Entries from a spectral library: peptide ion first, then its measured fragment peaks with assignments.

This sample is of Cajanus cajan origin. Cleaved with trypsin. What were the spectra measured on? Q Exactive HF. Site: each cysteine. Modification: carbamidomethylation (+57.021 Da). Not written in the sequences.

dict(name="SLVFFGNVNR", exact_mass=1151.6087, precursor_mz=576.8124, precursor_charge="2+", Mz=np.array([130.065,130.086,136.076,143.118,147.113,158.092,171.113,173.128,175.119,201.123,205.097,214.118,219.149,223.183,223.197,226.118,227.102,234.144,300.191,301.187,368.228,559.294,704.386,706.363,811.471,853.431,952.497]), RelativeIntensity=np.array([5,6,20,5,24,5,6,100,41,57,5,6,18,22,32,4,6,5,9,8,5,53,5,78,6,89,32]), assignment=["","","","","","y1-NH3","","a2","y1","b2","internal-FG","internal-NV","","","","","","","b3","","","y5","","y6","","y7","y8"])
Reliability: 99%

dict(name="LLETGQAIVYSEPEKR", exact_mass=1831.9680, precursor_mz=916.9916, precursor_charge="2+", Mz=np.array([147.113,173.092,175.119,199.181,227.175,260.197,272.124,286.176,287.135,300.155,303.214,339.203,357.213,359.265,371.192,385.207,400.255,410.240,426.198,428.250,444.208,484.276,486.256,488.306,489.311,513.273,525.268,529.307,530.301,539.282,540.284,543.279,544.281,557.293,558.296,559.344,560.348,567.314,568.317,585.324,586.327,612.342,629.369,630.380,631.385,638.350,639.354,656.362,657.364,713.382,744.469,745.383,752.437,770.450,872.528,898.543,908.446,1007.515,1120.600,1191.635,1319.689,1376.710,1477.762,1606.803]), RelativeIntensity=np.array([16,13,12,20,15,18,15,27,9,14,15,11,32,37,16,10,9,19,11,29,16,9,9,20,21,10,10,32,16,39,45,12,17,60,100,17,33,10,11,10,18,13,19,9,26,22,42,32,83,9,22,24,12,13,13,15,49,74,47,44,9,24,19,12]), assignment=["","","y1","a2","b2","","","","internal-TGQ","","y2","","","","","","","","","","","","","","","","","y4","","","","","","","","","","","","","","","","","","","","","","b7","","y6","","","","","y7","y8","y9","y10","y11","y12","y13","y14"])
Reliability: 99%

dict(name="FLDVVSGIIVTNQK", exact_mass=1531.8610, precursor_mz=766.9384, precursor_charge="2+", Mz=np.array([130.086,136.076,143.118,147.113,173.128,175.119,183.113,183.149,187.108,201.124,211.144,212.103,215.103,222.354,233.165,243.109,257.161,258.145,261.160,270.144,275.171,281.124,302.552,314.172,328.186,342.184,355.162,357.212,371.229,372.187,376.186,389.214,406.211,427.273,447.259,455.269,470.297,473.234,475.257,477.249,490.262,529.244,589.331,657.340,675.350,702.418,746.385,786.455,787.457,859.472,872.519,956.558,957.563,959.554,975.522,985.537,990.508,1058.622,1103.591,1119.622,1120.628,1200.648,1272.717,1320.739]), RelativeIntensity=np.array([4,14,9,11,8,9,5,49,19,16,43,11,17,40,67,5,9,30,38,9,20,9,5,6,8,42,5,9,5,10,100,21,10,10,20,15,14,13,19,8,56,5,33,5,68,26,52,9,9,28,24,15,17,66,15,8,36,41,12,14,21,18,21,5]), assignment=["y1-NH3","","","y1","","","","","internal-VS","","","","internal-DV","","a2","internal-NQ","y2-H2O","y2-NH3","b2","","y2","","","internal-DVV","internal-LDV","","","internal-VSGI","internal-SGII","y3-NH3","b3","y3","","","a4","","","y4-NH3","b4","","y4","","y5","","","y6","","","","","y8","","","y9","","","","y10","","","","","y12",""])
Reliability: 99%

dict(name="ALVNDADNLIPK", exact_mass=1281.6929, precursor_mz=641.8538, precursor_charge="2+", Mz=np.array([130.086,136.076,147.113,157.134,159.092,175.119,185.129,185.165,213.160,214.118,222.851,222.865,226.155,230.077,239.176,244.166,251.151,272.175,284.197,301.115,302.554,329.145,341.218,343.161,357.249,399.113,414.197,416.141,482.262,484.205,496.129,496.239,501.231,510.256,511.216,512.198,513.158,527.283,529.227,530.186,567.276,581.220,584.376,598.247,609.217,626.241,694.305,699.405,708.285,711.332,722.298,725.310,739.328,742.337,756.349,770.440,838.397,885.468,909.431,925.481,926.462,982.483,999.511,1098.581]), RelativeIntensity=np.array([11,6,20,95,8,3,80,10,3,9,14,11,17,12,3,100,7,3,3,12,8,7,3,13,11,3,15,9,3,4,3,4,3,3,3,4,3,4,20,4,3,7,4,3,6,21,3,7,6,6,6,9,11,10,11,14,4,12,4,4,3,3,36,13]), assignment=["y1-NH3","","y1","a2","","","b2","internal-LV-CO","internal-LV","internal-VN","","","y2-H2O","internal-ND","","y2","","","b3","internal-NDA","","internal-VND","internal-NLI","internal-DNL","y3","","internal-ADNL","internal-NDAD","","","","b5-NH3","","","","","","","","","b6-NH3","","y5","","","","","y6","","","","","","","","y7","","y8","b9-NH3","","b9","y9-NH3","y9","y10"])
Reliability: 99%